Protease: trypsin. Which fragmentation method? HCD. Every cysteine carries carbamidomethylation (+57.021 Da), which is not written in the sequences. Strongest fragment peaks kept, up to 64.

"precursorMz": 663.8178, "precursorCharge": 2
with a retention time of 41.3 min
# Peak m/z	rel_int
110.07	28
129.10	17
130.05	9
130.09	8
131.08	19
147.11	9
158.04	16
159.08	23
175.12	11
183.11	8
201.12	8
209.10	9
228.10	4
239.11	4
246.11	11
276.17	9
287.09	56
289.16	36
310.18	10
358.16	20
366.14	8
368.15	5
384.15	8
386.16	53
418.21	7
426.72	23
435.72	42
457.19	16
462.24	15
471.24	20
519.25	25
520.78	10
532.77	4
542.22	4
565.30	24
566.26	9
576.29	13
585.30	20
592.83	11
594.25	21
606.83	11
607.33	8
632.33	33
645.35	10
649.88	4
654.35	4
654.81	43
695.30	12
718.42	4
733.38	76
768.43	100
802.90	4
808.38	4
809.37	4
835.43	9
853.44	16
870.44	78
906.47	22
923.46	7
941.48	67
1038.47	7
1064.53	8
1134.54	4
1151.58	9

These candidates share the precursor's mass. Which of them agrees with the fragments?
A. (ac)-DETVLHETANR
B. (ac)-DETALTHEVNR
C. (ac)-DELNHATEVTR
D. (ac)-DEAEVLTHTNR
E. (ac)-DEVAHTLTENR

Pick E, (ac)-DEVAHTLTENR. b and y ions with a match: 7 for A, 7 for B, 6 for C, 7 for D and 20 for E.

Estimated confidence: very high, 99%
Assigned peaks: y1 +R (175.12), y2 +N (289.16), y3 +E (418.21), y4 +T (519.25), y5 +L (632.33), y6 +T (733.38), y7 +H (870.44), y7++ (435.72), y8 +A (941.48), y8++ (471.24), y9++ +V (520.78), y10++ +E (585.30), b1 +(ac)-D (158.04), b2 +E (287.09), b3 +V (386.16), b4 +A (457.19), b5 +H (594.25), b6 +T (695.30), b7 +L (808.38), b9 +TE (1038.47), y7-H2O++ (426.72), y8-H2O (923.46), y8-H2O++ (462.24), y10-H2O (1151.58), y10-H2O++ (576.29), a1 (130.05), a3 (358.16), a5 (566.26), precursor-H2O++ (654.81), int(AH) (209.10), int(HT) (239.11), imm. H (110.07)